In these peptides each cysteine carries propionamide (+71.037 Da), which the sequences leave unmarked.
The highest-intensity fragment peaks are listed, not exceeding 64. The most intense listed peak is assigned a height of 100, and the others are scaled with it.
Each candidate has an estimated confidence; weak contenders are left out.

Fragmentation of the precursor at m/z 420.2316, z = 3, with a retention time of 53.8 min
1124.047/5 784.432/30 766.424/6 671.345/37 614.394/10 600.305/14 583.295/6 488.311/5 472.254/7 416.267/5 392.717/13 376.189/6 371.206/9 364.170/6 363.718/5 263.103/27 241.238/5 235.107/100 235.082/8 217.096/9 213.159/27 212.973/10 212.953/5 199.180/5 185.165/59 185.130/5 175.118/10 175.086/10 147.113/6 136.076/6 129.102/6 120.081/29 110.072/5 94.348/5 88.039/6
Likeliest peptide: DFLVLAQTHSK, 99%
Mods: none
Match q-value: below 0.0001
Organism: Bos taurus
Order taken from the database: D1-F2, H9-S10
Ion assignments: {"a1": 88.039, "imm(H)": 110.072, "imm(F)": 120.081, "y1-H2O": 129.102, "y1": 147.113, "internal LA": 185.130, "internal LV-CO": 185.165, "internal LV": 213.159, "a2": 235.107, "b2": 263.103, "y3": 371.206, "b3": 376.189, "y7++": 392.717, "y4": 472.254, "y5-NH3": 583.295, "y5": 600.305, "y6": 671.345, "y7-H2O": 766.424, "y7": 784.432}

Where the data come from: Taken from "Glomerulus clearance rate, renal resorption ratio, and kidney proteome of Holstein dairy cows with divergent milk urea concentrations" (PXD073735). Organism: Bos taurus. Proteins were proteolysed with trypsin. Spectra from Q Exactive HF.